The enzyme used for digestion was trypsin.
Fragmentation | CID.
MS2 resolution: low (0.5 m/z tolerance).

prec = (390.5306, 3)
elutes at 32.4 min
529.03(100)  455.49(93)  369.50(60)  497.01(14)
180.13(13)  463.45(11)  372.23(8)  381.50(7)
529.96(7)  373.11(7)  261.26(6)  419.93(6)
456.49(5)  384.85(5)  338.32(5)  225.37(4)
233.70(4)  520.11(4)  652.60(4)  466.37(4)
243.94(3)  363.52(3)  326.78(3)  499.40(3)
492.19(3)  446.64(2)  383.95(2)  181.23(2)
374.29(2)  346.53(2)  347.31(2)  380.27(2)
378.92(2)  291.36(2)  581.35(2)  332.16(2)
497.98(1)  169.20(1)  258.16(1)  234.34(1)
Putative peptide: IM(ox)AWADKYR (confidence 99%)
Modified residues: oxidation on M2 | Elemental formula: C53H80N14O14S | Calculated mass: 1168.5699 Da | Mass error: +0.0 ppm | Backbone bonds with an ion: 6 of 8 | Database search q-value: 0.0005 | Precursor neutral mass: 1168.570 Da | Order not fixed by the main ion series: A5-D6, Y8-R9
Marked peaks: 529.03 y8²⁺, 455.49 y7²⁺, 261.26 b2, 419.93 y6²⁺, 338.32 y2, 652.60 y5, 466.37 y3, 326.78 y5²⁺